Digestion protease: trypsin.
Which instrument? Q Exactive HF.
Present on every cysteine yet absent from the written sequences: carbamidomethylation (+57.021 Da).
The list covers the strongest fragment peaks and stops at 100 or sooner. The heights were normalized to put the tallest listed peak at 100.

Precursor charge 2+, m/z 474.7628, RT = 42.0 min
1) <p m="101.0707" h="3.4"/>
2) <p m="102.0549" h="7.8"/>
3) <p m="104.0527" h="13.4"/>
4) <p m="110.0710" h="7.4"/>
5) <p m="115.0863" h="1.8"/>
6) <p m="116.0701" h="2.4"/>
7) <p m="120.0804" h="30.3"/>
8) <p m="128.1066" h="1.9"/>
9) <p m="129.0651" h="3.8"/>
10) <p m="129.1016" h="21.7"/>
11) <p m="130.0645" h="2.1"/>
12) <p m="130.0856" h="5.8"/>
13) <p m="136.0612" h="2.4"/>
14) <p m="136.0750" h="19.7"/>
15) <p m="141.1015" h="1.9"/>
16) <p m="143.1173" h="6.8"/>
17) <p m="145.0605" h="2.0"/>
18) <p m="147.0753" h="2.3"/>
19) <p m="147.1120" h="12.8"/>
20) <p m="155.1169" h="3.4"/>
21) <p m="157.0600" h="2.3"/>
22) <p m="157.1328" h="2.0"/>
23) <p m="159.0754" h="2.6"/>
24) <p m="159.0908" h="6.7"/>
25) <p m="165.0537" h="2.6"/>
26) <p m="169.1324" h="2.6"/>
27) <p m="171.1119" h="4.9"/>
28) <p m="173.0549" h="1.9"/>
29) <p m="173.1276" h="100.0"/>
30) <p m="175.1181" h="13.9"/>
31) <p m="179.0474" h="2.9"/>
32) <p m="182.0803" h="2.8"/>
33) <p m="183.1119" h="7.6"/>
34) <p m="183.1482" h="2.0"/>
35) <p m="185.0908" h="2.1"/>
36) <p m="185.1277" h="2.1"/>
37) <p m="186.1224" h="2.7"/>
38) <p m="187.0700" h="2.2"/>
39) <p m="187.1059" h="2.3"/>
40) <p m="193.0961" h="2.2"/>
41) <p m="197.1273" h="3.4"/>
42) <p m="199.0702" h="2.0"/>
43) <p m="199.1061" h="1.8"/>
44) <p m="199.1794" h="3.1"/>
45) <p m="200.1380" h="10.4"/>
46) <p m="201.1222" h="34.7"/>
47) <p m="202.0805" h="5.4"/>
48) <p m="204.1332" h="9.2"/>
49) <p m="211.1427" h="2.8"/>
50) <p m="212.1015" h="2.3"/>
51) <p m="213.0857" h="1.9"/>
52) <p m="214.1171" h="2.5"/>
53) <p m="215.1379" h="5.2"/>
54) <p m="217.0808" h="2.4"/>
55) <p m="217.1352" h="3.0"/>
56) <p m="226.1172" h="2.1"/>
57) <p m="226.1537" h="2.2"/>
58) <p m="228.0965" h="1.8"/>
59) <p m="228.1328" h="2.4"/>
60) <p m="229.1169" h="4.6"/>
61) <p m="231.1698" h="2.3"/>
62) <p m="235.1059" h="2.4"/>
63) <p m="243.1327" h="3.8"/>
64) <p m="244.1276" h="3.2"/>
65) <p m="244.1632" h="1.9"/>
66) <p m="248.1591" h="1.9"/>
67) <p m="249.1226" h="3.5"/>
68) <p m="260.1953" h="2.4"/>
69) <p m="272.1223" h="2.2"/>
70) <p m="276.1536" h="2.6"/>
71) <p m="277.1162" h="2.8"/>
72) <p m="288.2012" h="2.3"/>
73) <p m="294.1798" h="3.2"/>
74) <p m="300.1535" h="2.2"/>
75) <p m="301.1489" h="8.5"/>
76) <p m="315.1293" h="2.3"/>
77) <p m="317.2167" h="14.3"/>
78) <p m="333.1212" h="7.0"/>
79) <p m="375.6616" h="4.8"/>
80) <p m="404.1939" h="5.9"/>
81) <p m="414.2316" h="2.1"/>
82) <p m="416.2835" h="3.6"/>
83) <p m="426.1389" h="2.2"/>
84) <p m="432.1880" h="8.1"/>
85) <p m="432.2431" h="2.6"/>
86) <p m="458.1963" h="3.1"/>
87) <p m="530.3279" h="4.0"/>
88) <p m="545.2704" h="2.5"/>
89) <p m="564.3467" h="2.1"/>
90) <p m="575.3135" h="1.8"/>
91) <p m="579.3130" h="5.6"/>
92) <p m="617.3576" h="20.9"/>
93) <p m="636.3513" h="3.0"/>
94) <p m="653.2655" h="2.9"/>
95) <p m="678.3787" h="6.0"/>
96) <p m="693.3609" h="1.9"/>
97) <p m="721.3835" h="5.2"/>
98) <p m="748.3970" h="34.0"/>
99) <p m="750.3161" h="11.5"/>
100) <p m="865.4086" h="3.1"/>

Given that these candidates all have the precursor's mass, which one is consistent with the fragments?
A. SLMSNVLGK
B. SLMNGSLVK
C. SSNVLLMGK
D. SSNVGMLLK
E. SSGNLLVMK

A: SLMSNVLGK.

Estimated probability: 0.99
Annotated peaks: a2 = 173.13 | b2 = 201.12 | y7 = 748.40 | y1-H2O = 129.10 | y6 = 617.36 | y3 = 317.22 | M immonium = 104.05 | y1 = 147.11 | y2 = 204.13 | internal-SNV = 301.15 | internal-MSNV = 432.19 | b2-H2O = 183.11 | internal-MSN = 333.12 | internal-LG-CO = 143.12 | y1-NH3 = 130.09 | internal-SN = 202.08 | internal-LG = 171.11 | y5 = 530.33 | y4 = 416.28 | y2-H2O = 186.12 | internal-NV = 214.12 | y2-NH3 = 187.11 | internal-SNVL = 414.23